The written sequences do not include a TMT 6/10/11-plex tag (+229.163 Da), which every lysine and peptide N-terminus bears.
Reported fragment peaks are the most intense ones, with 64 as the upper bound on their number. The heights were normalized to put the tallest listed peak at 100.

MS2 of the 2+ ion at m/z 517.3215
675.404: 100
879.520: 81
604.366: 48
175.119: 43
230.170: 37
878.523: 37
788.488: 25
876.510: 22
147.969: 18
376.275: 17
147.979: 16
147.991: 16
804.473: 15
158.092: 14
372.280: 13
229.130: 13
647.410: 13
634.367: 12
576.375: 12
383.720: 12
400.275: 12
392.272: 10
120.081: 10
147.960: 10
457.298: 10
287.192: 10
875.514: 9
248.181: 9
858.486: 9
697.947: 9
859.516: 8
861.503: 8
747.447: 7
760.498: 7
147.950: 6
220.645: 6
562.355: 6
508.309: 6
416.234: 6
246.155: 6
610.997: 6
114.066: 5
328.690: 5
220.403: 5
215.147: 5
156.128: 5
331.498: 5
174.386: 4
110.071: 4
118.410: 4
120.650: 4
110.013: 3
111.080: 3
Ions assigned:
- 120.08: Imm-F
- 158.09: y1-NH3
- 175.12: y1
- 229.13: y2-NH3
- 230.17: intact tag
- 246.16: y2
- 287.19: b1
- 372.28: a2
- 400.28: b2
- 457.30: b3
- 576.38: a4
- 604.37: b4
- 634.37: y6
- 647.41: a5
- 675.40: b5
- 747.45: y7
- 788.49: b6
- 859.52: b7
Interpretation: GIGFAIAR (99%)
Monoisotopic mass: 1032.6283 Da
Mass error: +0.1 ppm
Explained intensity: 50%
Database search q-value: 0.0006
Measured neutral mass: 1032.628 Da
Order not fixed by the main ion series: none

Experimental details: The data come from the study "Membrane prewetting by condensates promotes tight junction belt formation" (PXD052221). Source organism: Canis lupus familiaris. Enzyme: trypsin. The instrument was Orbitrap Fusion Lumos.